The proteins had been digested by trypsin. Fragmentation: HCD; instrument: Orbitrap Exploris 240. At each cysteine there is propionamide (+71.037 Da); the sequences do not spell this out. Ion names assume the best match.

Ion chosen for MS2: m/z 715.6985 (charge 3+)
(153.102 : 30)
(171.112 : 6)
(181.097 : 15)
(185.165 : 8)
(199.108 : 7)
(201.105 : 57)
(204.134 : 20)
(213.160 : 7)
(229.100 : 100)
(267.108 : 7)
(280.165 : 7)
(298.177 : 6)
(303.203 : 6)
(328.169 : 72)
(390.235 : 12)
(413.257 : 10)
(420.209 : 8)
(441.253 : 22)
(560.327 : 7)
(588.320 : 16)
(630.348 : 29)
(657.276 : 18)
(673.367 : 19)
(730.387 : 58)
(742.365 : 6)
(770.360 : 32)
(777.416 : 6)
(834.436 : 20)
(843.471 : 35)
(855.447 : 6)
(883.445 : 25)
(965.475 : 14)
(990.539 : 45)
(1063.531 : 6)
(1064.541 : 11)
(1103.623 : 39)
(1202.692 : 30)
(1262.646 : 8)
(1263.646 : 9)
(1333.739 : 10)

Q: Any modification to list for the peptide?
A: Nope.

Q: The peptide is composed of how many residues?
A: It has 19 residues.

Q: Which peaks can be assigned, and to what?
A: {"770.360": "b6", "630.348": "y6", "883.445": "b7", "204.134": "y2", "834.436": "y8", "657.276": "b5", "965.475": "y9", "1064.541": "y10", "413.257": "int WIL", "1263.646": "y12 M+1", "1262.646": "y12", "420.209": "y4", "280.165": "int PTV-H2O", "267.108": "b2", "777.416": "y7", "1063.531": "b9-H2O", "742.365": "a6", "298.177": "int PTV", "855.447": "a7"}

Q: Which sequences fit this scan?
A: HEFGWILPTVMGFPLSEGK, probability 0.99

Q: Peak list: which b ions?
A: b2, b5, b6 and b7.

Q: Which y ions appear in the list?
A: y2, y4, y6, y7, y8, y9, y10 and y12.

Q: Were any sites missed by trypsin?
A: Missed cleavages: none.

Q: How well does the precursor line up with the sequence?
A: The deviation from the calculated m/z of 715.6994 is -1.3 ppm.